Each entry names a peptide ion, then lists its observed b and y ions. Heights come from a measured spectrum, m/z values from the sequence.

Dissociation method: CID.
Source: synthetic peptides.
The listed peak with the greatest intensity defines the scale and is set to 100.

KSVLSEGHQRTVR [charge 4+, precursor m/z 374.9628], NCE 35
175.119	3	y1
266.172	19	y4^2+
274.187	5	y2
280.152	4	b8^3+
285.163	91	y7^3+
315.203	9	b3
322.684	14	b6^2+
328.177	5	y8^3+
330.201	19	y5^2+
351.195	4	b7^2+
357.188	30	y9^3+
394.883	34	y10^3+
398.730	31	y6^2+
419.725	3	b8^2+
427.241	81	y7^2+
428.287	64	b4
441.577	1	b12^3+
456.916	100	y12^3+
491.762	54	y8^2+
515.319	3	b5
535.279	68	y9^2+
591.821	74	y10^2+
644.361	4	b6

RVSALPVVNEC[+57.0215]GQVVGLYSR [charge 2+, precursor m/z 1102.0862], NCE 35
343.209	3	b3
414.246	12	b4
425.214	6	y3
527.330	39	b5
538.298	9	y4
595.320	18	y5
613.322	6	b11^2+
641.832	3	b12^2+
694.388	18	y6
705.862	6	b13^2+
723.451	27	b7
740.864	3	y13^2+
755.396	9	b14^2+
790.398	9	y14^2+
793.457	15	y7
822.520	33	b8
833.441	3	b16^2+
838.925	3	y15^2+
921.515	24	y8
930.985	6	y17^2+
936.562	30	b9
971.514	9	b18^2+
974.501	30	y18^2+
978.537	36	y9
1015.030	3	b19^2+
1024.036	6	y19^2+
1065.605	91	b10
1138.567	100	y10
1225.636	12	b11
1267.610	18	y11
1282.657	9	b12
1381.653	30	y12
1410.716	18	b13
1480.721	24	y13
1509.784	24	b14
1579.790	6	y14
1608.853	33	b15
1665.874	15	b16
1676.842	88	y15
1778.958	12	b17
1789.927	9	y16
1860.964	9	y17
1942.021	6	b18
1947.996	12	y18

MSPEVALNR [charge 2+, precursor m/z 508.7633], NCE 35
219.080	3	b2
289.162	2	y2
399.727	100	y7^2+
402.246	3	y3
443.243	2	y8^2+
445.175	1	b4
473.283	5	y4
544.244	3	b5
572.352	3	y5
615.281	2	b6
728.365	1	b7
798.447	13	y7
885.479	2	y8

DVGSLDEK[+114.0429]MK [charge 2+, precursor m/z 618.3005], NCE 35
215.103	10	b2
272.124	8	b3
278.153	6	y2
359.156	11	b4
439.226	5	y6^2+
472.240	8	b5
479.727	2	b8^2+
482.742	9	y7^2+
511.253	100	y8^2+
520.291	12	y3
545.248	3	b9^2+
560.787	56	y9^2+
587.267	20	b6
649.334	21	y4
716.310	7	b7
764.361	54	y5
877.445	31	y6
958.448	6	b8
964.477	13	y7
1021.498	54	y8
1089.488	12	b9

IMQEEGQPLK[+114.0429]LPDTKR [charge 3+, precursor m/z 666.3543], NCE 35
245.132	10	b2
260.148	2	y4^2+
308.674	3	y5^2+
365.216	3	y6^2+
373.190	9	b3
404.262	6	y3
486.285	7	y7^2+
502.233	6	b4
519.289	4	y4
542.827	3	y8^2+
591.354	49	y9^2+
616.341	25	y5
631.276	8	b5
634.819	10	b10^2+
655.383	12	y10^2+
683.894	43	y11^2+
688.297	1	b6
691.361	3	b11^2+
729.425	10	y6
739.887	3	b12^2+
748.415	44	y12^2+
797.401	1	b13^2+
812.936	100	y13^2+
816.356	8	b7
876.966	90	y14^2+
913.408	1	b8
942.486	29	y15^2+
971.563	3	y7
1026.492	2	b9
1181.700	2	y9
1268.630	1	b10

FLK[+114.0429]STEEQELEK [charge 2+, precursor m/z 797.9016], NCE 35
261.160	5	b2
276.155	4	y2
389.239	6	y3
503.298	62	b3
518.282	7	y4
590.330	10	b4
603.786	2	b9^2+
646.341	9	y5
660.328	2	b10^2+
667.825	100	y10^2+
691.377	6	b5
724.367	14	y11^2+
775.383	26	y6
820.420	6	b6
904.426	13	y7
949.463	4	b7
1005.474	26	y8
1077.521	4	b8
1092.505	80	y9
1206.564	5	b9
1319.648	8	b10
1334.643	8	y10
1448.690	11	b11

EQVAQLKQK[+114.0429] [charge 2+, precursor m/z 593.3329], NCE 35
258.108	30	b2
261.156	48	y1
315.700	11	y4^2+
357.177	9	b3
379.730	10	y5^2+
389.214	25	y2
415.248	37	y6^2+
463.259	17	b8^2+
464.782	24	y7^2+
517.309	66	y3
528.812	18	y8^2+
556.273	13	b5
630.393	60	y4
758.452	53	y5
797.452	17	b7
829.489	100	y6
925.510	23	b8
928.557	27	y7
1056.616	8	y8

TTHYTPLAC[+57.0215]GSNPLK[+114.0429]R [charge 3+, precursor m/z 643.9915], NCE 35
314.200	21	y4^2+
340.162	9	b3
351.166	3	b6^2+
371.222	8	y5^2+
407.708	5	b7^2+
414.738	6	y6^2+
417.257	15	y2
443.227	18	b8^2+
503.225	9	b4
523.242	29	b9^2+
530.341	12	y3
551.753	12	b10^2+
558.783	14	y9^2+
595.269	15	b11^2+
604.273	20	b5
615.325	6	y10^2+
627.394	100	y4
663.851	17	y11^2+
700.817	12	b13^2+
701.325	17	b6
714.375	26	y12^2+
741.437	24	y5
757.359	29	b14^2+
795.906	18	y13^2+
814.409	20	b7
828.469	12	y6
864.436	15	y14^2+
878.428	18	b15^2+
885.490	45	y7
914.960	8	y15^2+
1045.477	20	b9
1102.499	5	b10
1116.558	2	y9
1189.531	2	b11
1303.574	6	b12